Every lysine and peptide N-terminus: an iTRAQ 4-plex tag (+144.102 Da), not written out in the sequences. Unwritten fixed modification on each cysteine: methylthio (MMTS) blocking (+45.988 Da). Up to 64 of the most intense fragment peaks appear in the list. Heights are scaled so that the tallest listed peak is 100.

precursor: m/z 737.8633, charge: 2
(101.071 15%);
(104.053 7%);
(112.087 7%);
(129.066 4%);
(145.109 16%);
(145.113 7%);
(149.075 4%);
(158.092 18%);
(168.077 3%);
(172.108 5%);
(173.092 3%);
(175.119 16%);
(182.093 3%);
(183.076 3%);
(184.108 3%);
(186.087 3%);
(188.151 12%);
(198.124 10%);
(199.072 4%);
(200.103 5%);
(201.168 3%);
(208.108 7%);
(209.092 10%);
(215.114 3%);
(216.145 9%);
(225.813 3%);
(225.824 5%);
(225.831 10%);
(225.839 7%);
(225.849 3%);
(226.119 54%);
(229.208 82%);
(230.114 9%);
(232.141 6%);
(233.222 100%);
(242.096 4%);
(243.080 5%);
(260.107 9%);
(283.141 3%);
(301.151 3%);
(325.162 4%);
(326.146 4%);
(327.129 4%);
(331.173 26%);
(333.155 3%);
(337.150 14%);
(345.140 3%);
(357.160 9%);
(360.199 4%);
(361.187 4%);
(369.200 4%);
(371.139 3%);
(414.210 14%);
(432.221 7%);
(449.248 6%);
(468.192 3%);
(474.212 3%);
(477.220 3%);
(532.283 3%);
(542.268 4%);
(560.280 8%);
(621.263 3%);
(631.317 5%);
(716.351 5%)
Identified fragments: {"y1 +R": 175.12, "y2 +G": 232.14, "y3 +Q": 360.20, "y6 +PQM": 716.35, "b1 +A": 216.15, "b2 +D": 331.17, "b3 +T": 432.22, "b4 +Q": 560.28, "b5 +A": 631.32, "y1-17": 158.09, "y2-17": 215.11, "y4-17": 474.21, "b3-18": 414.21, "b4-18": 542.27, "a1": 188.15, "a4": 532.28, "int TQA-18": 283.14, "int TQA": 301.15, "int DTQ-18": 327.13, "int DTQ": 345.14, "int PQM": 357.16, "Q immonium": 101.07, "M immonium": 104.05, "R-17 immonium": 112.09, "whole tag": 145.11}
Top hit: ADTQAQPQMQGR
Confidence: confident
Formula: C56[13C]3H99N20[15N]O21S
Monoisotopic mass: 1473.7116 Da
Explained intensity: 33%
Backbone bonds with an ion: 9 of 11
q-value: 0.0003
Organism: Mus musculus
Precursor neutral mass: 1473.712 Da
Residues whose order the peaks leave open: P7-M9

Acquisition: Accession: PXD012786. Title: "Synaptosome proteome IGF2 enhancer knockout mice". Species of origin: Mus musculus. Conditions of this sample: strain: 129S1 background; material: striatal synaptosomes; itraq channels: wild type and Igf2 enhancer knockout striatum pools. The peptides result from digestion with trypsin. The spectra were recorded on Q Exactive.